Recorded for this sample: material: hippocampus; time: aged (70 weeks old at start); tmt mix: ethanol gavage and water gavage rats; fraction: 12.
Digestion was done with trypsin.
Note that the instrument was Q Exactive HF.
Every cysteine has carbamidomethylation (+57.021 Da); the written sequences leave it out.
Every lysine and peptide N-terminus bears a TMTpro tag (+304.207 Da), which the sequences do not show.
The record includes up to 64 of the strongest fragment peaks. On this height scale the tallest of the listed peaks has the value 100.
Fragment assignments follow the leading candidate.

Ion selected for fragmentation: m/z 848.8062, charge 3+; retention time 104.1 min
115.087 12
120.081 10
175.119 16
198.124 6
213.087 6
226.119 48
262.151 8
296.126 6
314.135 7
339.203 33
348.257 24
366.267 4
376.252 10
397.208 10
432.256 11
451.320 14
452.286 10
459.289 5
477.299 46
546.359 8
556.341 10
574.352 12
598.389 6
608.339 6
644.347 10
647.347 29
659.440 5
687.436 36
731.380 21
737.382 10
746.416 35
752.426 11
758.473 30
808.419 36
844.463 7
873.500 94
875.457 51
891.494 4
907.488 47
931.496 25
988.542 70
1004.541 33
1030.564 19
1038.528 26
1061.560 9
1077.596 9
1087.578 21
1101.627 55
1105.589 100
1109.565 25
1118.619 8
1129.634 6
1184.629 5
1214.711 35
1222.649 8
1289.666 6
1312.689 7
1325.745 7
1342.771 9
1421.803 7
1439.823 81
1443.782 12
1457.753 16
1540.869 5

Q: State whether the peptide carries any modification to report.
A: No modification to report.

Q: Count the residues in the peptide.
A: Length: 21 residues.

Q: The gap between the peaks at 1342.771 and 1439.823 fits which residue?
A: Peak-to-peak difference 97.052; matches proline (P), residue mass 97.053.

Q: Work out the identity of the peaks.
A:
- 175.119: y1+
- 262.151: y2+
- 432.256: y4+
- 647.347: y6+
- 746.416: y7+
- 875.457: y8+
- 988.542: y9+
- 1101.627: y10+
- 1214.711: y11+
- 1342.771: y12+
- 1439.823: y13+
- 1540.869: y14+
- 376.252: b1+
- 477.299: b2+
- 574.352: b3+
- 687.436: b4+
- 758.473: b5+
- 873.500: b6+
- 1004.541: b7+
- 1105.589: b8+
- 1443.782: b11+
- 1325.745: y12-NH3+
- 1421.803: y13-H2O+
- 459.289: b2-H2O+
- 556.341: b3-H2O+
- 1087.578: b8-H2O+
- 1184.629: b9-H2O+
- 1312.689: b10-H2O+
- 348.257: a1+
- 546.359: a3+
- 659.440: a4+
- 1077.596: a8+
- 198.124: PQ-CO internal
- 226.119: PQ internal
- 339.203: PQL internal
- 397.208: PLAD internal
- 452.286: PQLL internal

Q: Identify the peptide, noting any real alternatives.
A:
1. ATPLADMTPQLLLEVSQGLSR - 99%
Probable co-eluting peptide: M(ox)GVEAVMALLEGTPDTPACVVSLSGNQAVR, 4+, precursor 848.93. Ions: b3+ 608.339, y6+ 644.347, y7+ 731.380, b4+ 737.382, b5+ 808.419, y8+ 844.463, b6+ 907.488, y9+ 931.496, y10+ 1030.564, b7+ 1038.528, b8+ 1109.565, y11+ 1129.634, b9+ 1222.649, y12+ 1289.666, y14+ 1457.753